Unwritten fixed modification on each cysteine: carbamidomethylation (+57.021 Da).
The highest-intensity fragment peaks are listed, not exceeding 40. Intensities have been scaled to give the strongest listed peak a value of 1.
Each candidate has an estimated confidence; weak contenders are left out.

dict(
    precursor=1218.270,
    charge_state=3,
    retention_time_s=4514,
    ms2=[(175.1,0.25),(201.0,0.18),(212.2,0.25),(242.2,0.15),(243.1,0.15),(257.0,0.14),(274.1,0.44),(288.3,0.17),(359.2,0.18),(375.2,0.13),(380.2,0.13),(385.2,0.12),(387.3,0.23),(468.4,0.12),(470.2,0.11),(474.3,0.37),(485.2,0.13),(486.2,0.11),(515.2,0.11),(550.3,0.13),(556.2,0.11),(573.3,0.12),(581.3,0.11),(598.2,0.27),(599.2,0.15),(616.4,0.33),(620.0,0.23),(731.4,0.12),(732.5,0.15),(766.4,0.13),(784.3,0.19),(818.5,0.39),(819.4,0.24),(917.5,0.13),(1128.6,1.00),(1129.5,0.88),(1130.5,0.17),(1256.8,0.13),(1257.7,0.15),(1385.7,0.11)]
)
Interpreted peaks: 175.1 -> y1, 274.1 -> b3, 288.3 -> y2, 359.2 -> a4, 387.3 -> b4, 474.3 -> y3, 515.2 -> b5, 573.3 -> y4, 598.2 -> b6-H2O, 616.4 -> b6, 731.4 -> y6, 766.4 -> b8-H2O, 784.3 -> b8, 818.5 -> y7, 819.4 -> y7 isotope, 917.5 -> y8, 1128.6 -> y10, 1129.5 -> y10 isotope, 1256.8 -> y11
Best candidate: SADIQTPAPNPNM[+15.9949]SITANQSTIQQPNVSGTVWIR (0.90)
Modified residues: oxidation on M13; Elemental formula: C155H250N46O54S; Backbone bonds with an ion: 14 of 33; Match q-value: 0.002; Residues the ladder does not order: S1-D3, P7-A8, P9-Q23, P25-N26, G29-T30

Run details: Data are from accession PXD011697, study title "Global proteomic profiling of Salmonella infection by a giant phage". Sample conditions: organism: Salmonella enterica serovar Typhimurium; material: cells; medium: M9CA medium with glucose. The protease used was trypsin. Instrument used: Orbitrap Fusion Lumos. The fragment scans are low resolution (about ±0.5 m/z).